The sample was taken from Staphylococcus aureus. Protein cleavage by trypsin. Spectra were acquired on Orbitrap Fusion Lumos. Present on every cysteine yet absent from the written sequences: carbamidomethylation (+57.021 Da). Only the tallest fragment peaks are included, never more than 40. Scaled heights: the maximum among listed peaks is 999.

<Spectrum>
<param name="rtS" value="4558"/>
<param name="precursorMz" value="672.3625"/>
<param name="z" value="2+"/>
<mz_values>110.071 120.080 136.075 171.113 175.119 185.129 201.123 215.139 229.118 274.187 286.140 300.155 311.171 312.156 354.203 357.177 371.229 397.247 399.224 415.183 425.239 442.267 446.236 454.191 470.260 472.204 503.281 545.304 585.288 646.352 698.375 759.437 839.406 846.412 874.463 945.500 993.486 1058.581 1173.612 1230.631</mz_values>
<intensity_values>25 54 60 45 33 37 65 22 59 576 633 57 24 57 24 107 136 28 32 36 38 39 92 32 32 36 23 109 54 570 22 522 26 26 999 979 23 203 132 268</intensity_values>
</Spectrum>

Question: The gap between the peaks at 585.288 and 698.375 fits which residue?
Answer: The residue mass of leucine or isoleucine (L/I) is 113.084, which matches the gap of 113.087.

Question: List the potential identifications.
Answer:
- LGDLADITVGDVR: 99%

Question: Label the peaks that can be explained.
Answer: y1 at 175.119 | y2 at 274.187 | y4 at 446.236 | y5 at 545.304 | y6 at 646.352 | y7 at 759.437 | y8 at 874.463 | y9 at 945.500 | y10 at 1058.581 | y11 at 1173.612 | y12 at 1230.631 | b2 at 171.113 | b3 at 286.140 | b4 at 399.224 | b5 at 470.260 | b6 at 585.288 | b7 at 698.375 | a4 at 371.229 | a5 at 442.267 | internal-LA at 185.129 | internal-TV at 201.123 | internal-IT at 215.139 | internal-DL at 229.118 | internal-DLA at 300.155 | internal-GDLA at 357.177 | internal-DLAD at 415.183